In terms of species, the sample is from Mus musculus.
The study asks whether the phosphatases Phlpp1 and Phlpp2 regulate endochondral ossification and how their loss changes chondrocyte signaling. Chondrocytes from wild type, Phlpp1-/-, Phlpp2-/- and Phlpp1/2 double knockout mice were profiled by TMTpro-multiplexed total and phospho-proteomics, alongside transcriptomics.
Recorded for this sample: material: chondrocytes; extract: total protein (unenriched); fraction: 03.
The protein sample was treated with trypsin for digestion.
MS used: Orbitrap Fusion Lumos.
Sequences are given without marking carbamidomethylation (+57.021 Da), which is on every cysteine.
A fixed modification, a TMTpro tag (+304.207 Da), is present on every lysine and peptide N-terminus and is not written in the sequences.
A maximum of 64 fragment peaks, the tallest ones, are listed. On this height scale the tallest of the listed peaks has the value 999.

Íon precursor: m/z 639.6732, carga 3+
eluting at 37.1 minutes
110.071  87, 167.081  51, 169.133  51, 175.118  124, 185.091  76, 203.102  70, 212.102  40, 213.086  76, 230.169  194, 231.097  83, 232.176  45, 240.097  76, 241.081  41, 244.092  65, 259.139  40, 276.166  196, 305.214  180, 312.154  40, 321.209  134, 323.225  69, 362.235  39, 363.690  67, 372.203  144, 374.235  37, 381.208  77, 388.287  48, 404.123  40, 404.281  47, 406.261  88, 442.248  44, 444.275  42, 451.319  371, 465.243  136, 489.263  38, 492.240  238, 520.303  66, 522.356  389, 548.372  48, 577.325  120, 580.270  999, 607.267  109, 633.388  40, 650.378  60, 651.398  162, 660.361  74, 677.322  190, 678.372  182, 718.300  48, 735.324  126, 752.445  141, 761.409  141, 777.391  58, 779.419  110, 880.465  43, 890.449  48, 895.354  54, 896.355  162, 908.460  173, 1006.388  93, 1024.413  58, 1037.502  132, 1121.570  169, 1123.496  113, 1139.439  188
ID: TNGTTEEQTEAK [99%]
Theoretical neutral mass: 1915.9984 Da
Peak identities:
y1: 451.319
y2: 522.356
y3: 651.398
y4: 752.445
b1: 406.261
b2: 520.303
b3: 577.325
b4: 678.372
b5: 779.419
b6: 908.460
b7: 1037.502
y3-H2O: 633.388
y7-NH3: 1121.570
b4-H2O: 660.361
b5-H2O: 761.409
b6-H2O: 890.449
a4: 650.378
a6: 880.465
intact tag: 305.214